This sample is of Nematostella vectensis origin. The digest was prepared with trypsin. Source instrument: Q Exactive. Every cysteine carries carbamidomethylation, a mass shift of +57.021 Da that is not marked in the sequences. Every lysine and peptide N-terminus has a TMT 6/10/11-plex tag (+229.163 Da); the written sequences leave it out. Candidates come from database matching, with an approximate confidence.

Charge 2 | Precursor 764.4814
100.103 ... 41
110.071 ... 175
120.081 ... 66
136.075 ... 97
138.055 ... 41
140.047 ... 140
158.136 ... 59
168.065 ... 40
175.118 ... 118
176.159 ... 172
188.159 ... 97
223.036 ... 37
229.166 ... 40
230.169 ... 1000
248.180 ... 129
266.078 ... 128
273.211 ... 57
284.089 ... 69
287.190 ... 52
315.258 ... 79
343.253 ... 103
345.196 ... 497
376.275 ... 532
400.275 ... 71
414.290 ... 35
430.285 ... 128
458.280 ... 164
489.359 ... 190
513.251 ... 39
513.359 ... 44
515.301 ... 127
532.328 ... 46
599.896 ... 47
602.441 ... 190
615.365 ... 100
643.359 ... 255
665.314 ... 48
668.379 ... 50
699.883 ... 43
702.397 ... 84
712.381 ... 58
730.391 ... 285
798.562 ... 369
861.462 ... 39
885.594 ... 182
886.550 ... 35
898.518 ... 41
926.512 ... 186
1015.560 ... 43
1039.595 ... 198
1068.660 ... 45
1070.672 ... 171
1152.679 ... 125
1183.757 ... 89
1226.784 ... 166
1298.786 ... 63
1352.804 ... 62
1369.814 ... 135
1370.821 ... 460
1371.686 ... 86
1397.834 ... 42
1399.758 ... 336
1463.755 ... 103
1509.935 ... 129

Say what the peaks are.
376.28	y1
489.36	y2
602.44	y3
798.56	y5
885.59	y6
1070.67	y8
1183.76	y9
345.20	b1
458.28	b2
515.30	b3
643.36	b4
730.39	b5
926.51	b7
1039.60	b8
1152.68	b9
712.38	b5-H2O
430.29	a2
615.37	a4
702.40	a5
898.52	a7
230.17	intact tag

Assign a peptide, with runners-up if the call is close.
DIGQSPVLLK
Estimated probability: 99%

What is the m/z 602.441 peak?
m/z 602.441 is due to y3, that is, the last 3 residues (LLK), charge 1+.

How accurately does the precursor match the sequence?
The mass error is +2.9 ppm, as the calculated m/z is 764.4792.

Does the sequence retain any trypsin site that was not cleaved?
It has none.

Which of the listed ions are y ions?
y1, y2, y3, y5, y6, y8 and y9.